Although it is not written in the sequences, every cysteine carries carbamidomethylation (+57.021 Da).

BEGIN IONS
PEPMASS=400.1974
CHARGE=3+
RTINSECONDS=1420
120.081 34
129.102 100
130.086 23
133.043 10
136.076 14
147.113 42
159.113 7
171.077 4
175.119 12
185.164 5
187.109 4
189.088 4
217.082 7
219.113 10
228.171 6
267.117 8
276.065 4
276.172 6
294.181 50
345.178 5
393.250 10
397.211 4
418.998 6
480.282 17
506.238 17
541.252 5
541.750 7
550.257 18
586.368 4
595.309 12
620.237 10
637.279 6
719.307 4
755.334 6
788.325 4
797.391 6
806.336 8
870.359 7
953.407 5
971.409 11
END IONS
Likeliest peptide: VKTDCDSVFK
Probability correct: 99%
Calculated mass: 1197.5700 Da; Explained intensity: 80%; Bonds covered: 9 of 9
Interpreted peaks: imm F at 120.08; y_1-H2O+ at 129.10; y_1-NH3+ at 130.09; imm C(cam) at 133.04; y_1+ at 147.11; int(SV-CO) at 159.11; int(SV) at 187.11; int(TD-CO) at 189.09; int(TD) at 217.08; b_2+ at 228.17; int(DC) at 276.07; y_2-H2O+ at 276.17; y_2+ at 294.18; int(KTD) at 345.18; y_3+ at 393.25; y_4+ at 480.28; y_9-H2O++ at 541.25; y_9-NH3++ at 541.75; y_9++ at 550.26; y_5+ at 595.31; b_6+ at 719.31; y_6+ at 755.33; b_7-H2O+ at 788.33; b_7+ at 806.34; y_7+ at 870.36; y_8-H2O+ at 953.41; y_8+ at 971.41

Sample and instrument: The analysed material came from Dicentrarchus labrax. Sample conditions: material: blood serum. Protein cleavage by trypsin. Acquired on Orbitrap Exploris 480.